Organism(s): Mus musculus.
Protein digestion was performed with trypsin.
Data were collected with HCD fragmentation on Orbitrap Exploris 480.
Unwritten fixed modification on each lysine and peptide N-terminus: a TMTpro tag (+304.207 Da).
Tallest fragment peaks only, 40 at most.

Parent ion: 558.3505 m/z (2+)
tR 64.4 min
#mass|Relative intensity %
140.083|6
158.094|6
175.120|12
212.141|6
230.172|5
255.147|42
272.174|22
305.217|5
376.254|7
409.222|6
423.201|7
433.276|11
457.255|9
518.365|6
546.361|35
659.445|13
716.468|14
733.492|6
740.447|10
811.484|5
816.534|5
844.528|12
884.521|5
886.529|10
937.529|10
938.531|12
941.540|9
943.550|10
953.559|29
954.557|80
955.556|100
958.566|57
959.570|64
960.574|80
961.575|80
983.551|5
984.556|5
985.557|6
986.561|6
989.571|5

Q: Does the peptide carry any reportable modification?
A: No, nothing to report.

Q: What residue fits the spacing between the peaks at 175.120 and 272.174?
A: gap=97.054; residue=proline (P); residue mass=97.053

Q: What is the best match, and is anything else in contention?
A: AGLLGQPR - 0.99

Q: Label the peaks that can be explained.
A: 255.147 = y2-NH3, 546.361 = b3, 272.174 = y2, 716.468 = b5, 659.445 = b4, 844.528 = b6, 175.120 = y1, 433.276 = b2, 740.447 = y7, 457.255 = y4, 376.254 = b1, 518.365 = a3, 158.094 = y1-NH3, 305.217 = cleaved tag, 816.534 = a6

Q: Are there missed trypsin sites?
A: Missed cleavages: none.

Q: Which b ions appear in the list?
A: b1, b2, b3, b4, b5 and b6.

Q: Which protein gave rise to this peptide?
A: Mitochondrial import inner membrane translocase subunit Tim9 (Timm9, Q9WV98), residues 82 to 89.